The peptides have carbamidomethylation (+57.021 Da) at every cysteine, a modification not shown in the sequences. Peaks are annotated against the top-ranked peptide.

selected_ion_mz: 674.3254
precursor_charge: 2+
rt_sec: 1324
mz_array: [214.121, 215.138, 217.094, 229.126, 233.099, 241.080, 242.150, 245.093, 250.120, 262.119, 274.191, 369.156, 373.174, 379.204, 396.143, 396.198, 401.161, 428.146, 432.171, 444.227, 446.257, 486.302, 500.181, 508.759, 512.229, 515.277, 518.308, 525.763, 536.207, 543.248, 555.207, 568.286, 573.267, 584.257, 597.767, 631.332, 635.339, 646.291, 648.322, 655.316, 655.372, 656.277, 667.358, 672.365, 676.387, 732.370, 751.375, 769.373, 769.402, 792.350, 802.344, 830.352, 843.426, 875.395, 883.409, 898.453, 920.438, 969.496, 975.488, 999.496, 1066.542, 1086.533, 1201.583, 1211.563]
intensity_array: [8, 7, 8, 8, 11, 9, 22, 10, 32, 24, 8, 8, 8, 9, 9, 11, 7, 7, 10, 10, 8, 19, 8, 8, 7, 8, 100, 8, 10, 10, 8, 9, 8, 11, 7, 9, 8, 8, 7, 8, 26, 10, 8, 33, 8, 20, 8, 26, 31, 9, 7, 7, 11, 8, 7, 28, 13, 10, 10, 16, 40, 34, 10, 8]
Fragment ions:
ion	m/z
y(2)	274.191
y(4)	518.308
y(5)	655.372
y(6)	769.402
y(7)	898.453
y(8)	999.496
y(9)	1086.533
b(2)	262.119
b(7)	830.352
b(2)-NH3	245.093
a(7)	802.344
internal NSTE	432.171
Interpretation: FNSTENHPFVR - confident, 99%
Modifications: none | Bond coverage: 7 of 10 | Stretches of unproven order: F1-N2, P8-F9, V10-R11

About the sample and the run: This one is from Arabidopsis thaliana. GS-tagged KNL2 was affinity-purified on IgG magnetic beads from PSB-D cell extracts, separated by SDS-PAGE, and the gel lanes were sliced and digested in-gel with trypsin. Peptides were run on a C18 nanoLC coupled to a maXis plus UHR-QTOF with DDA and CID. Sample details: extract: IgG bead affinity purification, in-gel tryptic digest. The sample was digested using trypsin. Instrument: maXis.